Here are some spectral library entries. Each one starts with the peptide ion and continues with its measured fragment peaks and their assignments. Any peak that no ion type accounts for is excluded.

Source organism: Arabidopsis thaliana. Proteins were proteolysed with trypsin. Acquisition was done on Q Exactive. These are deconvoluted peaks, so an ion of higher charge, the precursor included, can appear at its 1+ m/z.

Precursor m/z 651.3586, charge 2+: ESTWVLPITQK
  129.101 <5> y1-H2O
  147.112 <7> y1
  159.091 <24> imm W
  183.148 <2> internal-LP-CO
  185.164 <2> internal-VL-CO
  189.086 <5> a2
  199.070 <6> b2-H2O
  211.143 <3> internal-LP
  213.158 <1> internal-VL
  215.137 <4> internal-IT
  217.080 <4> b2
  230.112 <5> internal-TQ
  258.158 <5> internal-WV-CO
  260.138 <8> internal-TW-CO
  270.121 <5> internal-TW-H2O
  275.170 <3> y2
  286.153 <6> internal-WV
  288.132 <12> internal-TW
  294.179 <2> internal-PIT-H2O
  300.117 <12> b3-H2O
  312.190 <2> internal-PIT
  318.127 <4> b3
  369.189 <2> internal-TWV-H2O
  376.217 <19> y3
  387.200 <6> internal-TWV
  440.246 <3> internal-PITQ
  484.281 <4> y8-NH3²⁺
  486.195 <22> b4-H2O
  489.300 <3> y4
  534.312 <5> y9-H2O²⁺
  568.341 <5> y5-H2O
  569.326 <1> y5-NH3
  585.262 <6> b5-H2O
  586.351 <100> y5
  681.426 <5> y6-H2O
  699.435 <68> y6
  798.502 <44> y7
  984.582 <21> y8
  1085.626 <4> y9
Est. probability: 0.99

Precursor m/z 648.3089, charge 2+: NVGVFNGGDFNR
  120.080 <28> imm F
  175.118 <7> y1
  186.123 <54> a2
  214.118 <49> b2
  271.139 <30> b3
  370.206 <8> b4
  436.227 <12> y3
  665.297 <28> y6
  779.339 <29> y7
  926.405 <85> y8
  1025.471 <10> y9
  1082.495 <100> y10
Est. probability: 0.99

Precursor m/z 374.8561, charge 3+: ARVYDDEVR
  136.075 <57> imm Y
  175.118 <38> y1
  211.118 <61> b2-NH3
  228.144 <54> b2
  257.160 <11> y2-NH3
  274.186 <100> y2
  279.096 <5> internal-YD
  299.217 <29> a3
  327.212 <59> b3
  385.218 <44> y3-H2O
  403.228 <64> y3
  462.280 <36> a4
  490.274 <87> b4
  500.242 <14> y4-H2O
  518.254 <90> y4
  534.265 <4> internal-RVYD
  605.299 <92> b5
  615.271 <22> y5-H2O
  633.280 <65> y5
  702.319 <8> b6-H2O
  720.328 <91> b6
  831.357 <6> b7-H2O
  849.375 <6> b7
Est. probability: 0.99

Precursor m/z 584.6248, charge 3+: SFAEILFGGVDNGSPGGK
  120.080 <39> imm F
  129.101 <9> y1-H2O
  201.086 <10> internal-AE
  204.133 <3> y2
  207.112 <59> a2
  235.106 <18> b2
  261.155 <3> y3
  306.142 <10> b3
  314.169 <11> internal-AEI
  340.195 <3> y4-H2O
  358.206 <99> y4
  435.185 <31> b4
  502.259 <41> y6
  530.257 <8> b5-H2O
  548.267 <9> b5
  616.300 <17> y7
  661.349 <14> b6
  713.317 <5> y8-H2O
  714.303 <17> y8-NH3
  731.328 <100> y8
  830.395 <5> y9
  887.415 <17> y10
  926.430 <5> y11-H2O
  927.411 <20> y11-NH3
  944.439 <54> y11
  1091.504 <18> y12
Est. probability: 0.99